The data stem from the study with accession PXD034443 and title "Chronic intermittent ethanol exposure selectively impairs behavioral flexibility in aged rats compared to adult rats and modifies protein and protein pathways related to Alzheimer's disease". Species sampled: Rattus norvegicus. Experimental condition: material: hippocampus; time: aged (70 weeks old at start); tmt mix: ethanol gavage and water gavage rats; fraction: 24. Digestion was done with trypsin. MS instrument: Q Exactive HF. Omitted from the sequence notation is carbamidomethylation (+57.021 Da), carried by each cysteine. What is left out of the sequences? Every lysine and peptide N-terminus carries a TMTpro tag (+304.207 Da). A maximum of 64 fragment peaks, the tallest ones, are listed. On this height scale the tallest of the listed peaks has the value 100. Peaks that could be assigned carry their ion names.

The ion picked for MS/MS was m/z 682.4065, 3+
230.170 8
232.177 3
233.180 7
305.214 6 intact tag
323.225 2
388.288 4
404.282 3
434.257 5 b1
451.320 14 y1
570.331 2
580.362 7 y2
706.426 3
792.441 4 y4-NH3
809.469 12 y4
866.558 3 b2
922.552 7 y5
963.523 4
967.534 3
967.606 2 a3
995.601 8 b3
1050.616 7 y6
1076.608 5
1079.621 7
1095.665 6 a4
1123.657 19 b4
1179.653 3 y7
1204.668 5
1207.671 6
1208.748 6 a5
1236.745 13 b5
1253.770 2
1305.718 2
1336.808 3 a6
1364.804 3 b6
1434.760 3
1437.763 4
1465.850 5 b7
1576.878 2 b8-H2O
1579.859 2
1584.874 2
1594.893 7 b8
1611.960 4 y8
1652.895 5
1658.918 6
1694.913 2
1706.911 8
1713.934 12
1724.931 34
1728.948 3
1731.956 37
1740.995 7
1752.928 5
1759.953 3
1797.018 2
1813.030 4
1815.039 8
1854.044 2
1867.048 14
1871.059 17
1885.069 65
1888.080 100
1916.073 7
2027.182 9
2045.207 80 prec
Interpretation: EKEQLQTEK
Confidence: 99%
Theoretical neutral mass: 2044.1986 Da
Precursor error: -0.5 ppm
Share of listed intensity explained: 35%
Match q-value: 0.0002
From protein: Calcium-binding and coiled-coil domain-containing protein 1 (Calcoco1, Q66HR5)
Position in protein: 485-493
Residues whose order the peaks leave open: none